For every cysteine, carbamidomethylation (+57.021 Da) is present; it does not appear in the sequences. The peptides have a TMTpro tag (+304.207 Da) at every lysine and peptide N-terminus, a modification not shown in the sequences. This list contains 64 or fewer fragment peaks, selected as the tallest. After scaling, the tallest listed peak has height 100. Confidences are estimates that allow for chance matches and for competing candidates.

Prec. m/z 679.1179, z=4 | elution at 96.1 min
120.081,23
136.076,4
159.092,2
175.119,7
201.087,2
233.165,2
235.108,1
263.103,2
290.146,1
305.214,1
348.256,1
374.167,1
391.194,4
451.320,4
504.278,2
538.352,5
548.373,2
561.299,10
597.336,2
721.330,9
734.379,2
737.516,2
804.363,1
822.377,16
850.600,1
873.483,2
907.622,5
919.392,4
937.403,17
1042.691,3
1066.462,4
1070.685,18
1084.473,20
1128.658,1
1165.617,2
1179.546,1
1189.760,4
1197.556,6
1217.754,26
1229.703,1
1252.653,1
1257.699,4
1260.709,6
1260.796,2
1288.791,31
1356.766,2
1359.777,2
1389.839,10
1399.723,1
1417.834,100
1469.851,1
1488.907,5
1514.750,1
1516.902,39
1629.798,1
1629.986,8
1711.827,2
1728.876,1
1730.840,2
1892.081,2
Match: KLGYFAEVLFDTCGITDR
Posterior probability: 0.99
Chemical formula: C111[13C]14H195N25[15N]4O35S; Error: -0.6 ppm; Intensity explained: 88%; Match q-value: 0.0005; From protein: Contactin-associated protein 1 (Cntnap1, P97846); Position in protein: 527-544; Neutral mass: 2712.442 Da; Order taken from the database: none
Ion assignments:
b7	1417.834
b8	1516.902
b6	1288.791
b5	1217.754
immonium F	120.081
y9	1084.473
b4	1070.685
y8	937.403
y7	822.377
y5	561.299
a7	1389.839
y6	721.330
b9	1629.986
y1	175.119
y10	1197.556
b3	907.622
a8	1488.907
y9-18	1066.462
y3	391.194
y8-18	919.392
immonium Y	136.076
a5	1189.760
a4	1042.691
a6	1260.796
y4	504.278
b11	1892.081
int. FD	263.103
b1	737.516
int. AE	201.087
b2	850.600
intact tag	305.214
int. FD-28	235.108
y7-18	804.363
y10-18	1179.546
y2	290.146
y3-17	374.167

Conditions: Sample: Rattus norvegicus. The peptides come from proteins digested with trypsin. Instrument | Q Exactive HF.